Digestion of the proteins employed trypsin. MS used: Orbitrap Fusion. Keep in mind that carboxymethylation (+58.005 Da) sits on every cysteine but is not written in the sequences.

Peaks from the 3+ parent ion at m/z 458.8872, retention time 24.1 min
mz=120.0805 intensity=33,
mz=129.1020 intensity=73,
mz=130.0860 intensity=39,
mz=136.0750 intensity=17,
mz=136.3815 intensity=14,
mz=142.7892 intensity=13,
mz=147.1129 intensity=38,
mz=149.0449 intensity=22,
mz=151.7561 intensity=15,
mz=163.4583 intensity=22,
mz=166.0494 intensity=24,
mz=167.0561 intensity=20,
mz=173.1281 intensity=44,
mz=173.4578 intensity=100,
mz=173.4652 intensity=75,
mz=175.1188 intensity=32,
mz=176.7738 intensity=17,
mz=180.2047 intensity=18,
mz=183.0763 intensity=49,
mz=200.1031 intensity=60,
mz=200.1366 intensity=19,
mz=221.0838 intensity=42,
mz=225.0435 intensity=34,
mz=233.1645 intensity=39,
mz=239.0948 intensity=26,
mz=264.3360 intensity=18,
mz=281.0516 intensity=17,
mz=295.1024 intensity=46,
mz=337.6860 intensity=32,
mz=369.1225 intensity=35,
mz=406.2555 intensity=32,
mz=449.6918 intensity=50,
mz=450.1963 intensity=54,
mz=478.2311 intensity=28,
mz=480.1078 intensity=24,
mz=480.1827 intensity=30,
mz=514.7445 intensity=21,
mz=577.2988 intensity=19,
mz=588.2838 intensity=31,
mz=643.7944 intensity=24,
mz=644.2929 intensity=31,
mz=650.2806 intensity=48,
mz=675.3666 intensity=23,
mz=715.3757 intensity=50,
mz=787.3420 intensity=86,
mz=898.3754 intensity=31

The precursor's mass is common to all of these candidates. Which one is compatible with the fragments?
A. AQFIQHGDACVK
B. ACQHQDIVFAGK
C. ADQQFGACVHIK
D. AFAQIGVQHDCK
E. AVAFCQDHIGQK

A, i.e. AQFIQHGDACVK. Matched b and y ions: 7 for A, 1 for B, 1 for C, 2 for D and 1 for E.

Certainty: high, 99%
Ions assigned: 120.0805 imm F | 129.1020 y1-H2O | 130.0860 y1-NH3 | 147.1129 y1 | 183.0763 b2-NH3 | 200.1031 b2 | 449.6918 y8-NH3^2 | 450.1963 y8-NH3^2 M+1 | 478.2311 y4 | 514.7445 y9^2 | 588.2838 y10^2 | 643.7944 y11-NH3^2 | 644.2929 y11-NH3^2 M+1 | 650.2806 y6 | 787.3420 y7 | 898.3754 y8-NH3